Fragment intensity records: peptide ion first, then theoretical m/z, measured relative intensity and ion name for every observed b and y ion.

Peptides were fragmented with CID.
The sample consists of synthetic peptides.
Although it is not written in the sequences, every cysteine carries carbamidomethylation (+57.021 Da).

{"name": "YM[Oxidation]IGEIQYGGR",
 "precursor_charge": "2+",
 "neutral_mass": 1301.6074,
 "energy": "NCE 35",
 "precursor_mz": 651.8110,
 "moz": [1128.5031, 1071.4816, 1014.4601, 992.5160, 879.4319, 851.3968, 822.4105, 723.3382, 693.3679, 610.2542, 580.2838, 570.2793, 496.7616, 481.2115, 452.2252, 424.1901, 311.1060, 290.6455, 289.1619, 232.1404],
 "h": [2, 2, 8, 100, 80, 12, 14, 12, 35, 20, 34, 11, 3, 5, 27, 20, 45, 1, 10, 2],
 "ion": ["b10+", "b9+", "b8+", "y9+", "y8+", "b7+", "y7+", "b6+", "y6+", "b5+", "y5+", "y10++", "y9++", "b4+", "y4+", "b3+", "b2+", "y5++", "y3+", "y2+"]}

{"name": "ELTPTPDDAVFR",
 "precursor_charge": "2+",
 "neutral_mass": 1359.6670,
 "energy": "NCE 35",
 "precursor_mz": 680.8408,
 "moz": [1186.5626, 1118.5476, 1039.4943, 1017.5000, 920.4472, 869.3887, 819.3995, 722.3468, 616.3195, 607.3198, 559.7775, 542.2820, 509.2536, 492.2929, 460.7273, 421.2558, 410.2034, 344.1816, 322.1874, 243.1339],
 "h": [1, 10, 1, 100, 6, 1, 70, 1, 2, 6, 71, 5, 99, 4, 2, 3, 4, 13, 5, 3],
 "ion": ["b11+", "y10+", "b10+", "y9+", "y8+", "b8+", "y7+", "y6+", "y11++", "y5+", "y10++", "b5+", "y9++", "y4+", "y8++", "y3+", "y7++", "b3+", "y2+", "b2+"]}

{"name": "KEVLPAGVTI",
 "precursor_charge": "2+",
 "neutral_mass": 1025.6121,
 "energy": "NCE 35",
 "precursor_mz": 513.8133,
 "moz": [895.5247, 794.4771, 695.4086, 670.4134, 638.3872, 567.3501, 557.3293, 470.2973, 460.2766, 448.2660, 397.7422, 389.2395, 357.2133, 332.2180, 258.1448, 233.1496],
 "h": [22, 100, 5, 10, 7, 2, 83, 86, 3, 66, 7, 2, 9, 2, 4, 56],
 "ion": ["b9+", "b8+", "b7+", "y7+", "b6+", "b5+", "y6+", "b4+", "y5+", "b9++", "b8++", "y4+", "b3+", "y3+", "b2+", "y2+"]}

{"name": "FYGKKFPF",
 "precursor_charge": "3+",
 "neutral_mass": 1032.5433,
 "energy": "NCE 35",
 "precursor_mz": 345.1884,
 "moz": [538.3024, 443.7447, 434.7394, 410.2074, 362.2130, 333.7023, 312.6788, 311.1390, 263.1390, 166.0863],
 "h": [2, 100, 9, 1, 44, 3, 1, 5, 4, 7],
 "ion": ["y4+", "y7++", "b7++", "y3+", "y6++", "y5++", "b5++", "b2+", "y2+", "y1+"]}

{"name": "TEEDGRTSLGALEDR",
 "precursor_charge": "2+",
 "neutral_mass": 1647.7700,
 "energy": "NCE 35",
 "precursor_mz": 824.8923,
 "moz": [1474.6656, 1359.6387, 1230.5961, 1117.5961, 1046.4749, 989.4534, 961.4949, 876.3694, 860.4472, 789.3373, 774.3685, 773.4152, 709.8472, 688.2897, 660.3311, 645.3259, 603.3097, 587.8124, 559.3016, 532.1885, 419.1885, 290.1459],
 "h": [24, 17, 4, 5, 2, 4, 14, 2, 6, 2, 2, 3, 30, 5, 10, 20, 3, 100, 1, 3, 1, 9],
 "ion": ["b14+", "b13+", "b12+", "y10+", "b10+", "b9+", "y9+", "b8+", "y8+", "b7+", "y14++", "y7+", "y13++", "b6+", "y6+", "y12++", "y5+", "y11++", "y10++", "b5+", "y3+", "y2+"]}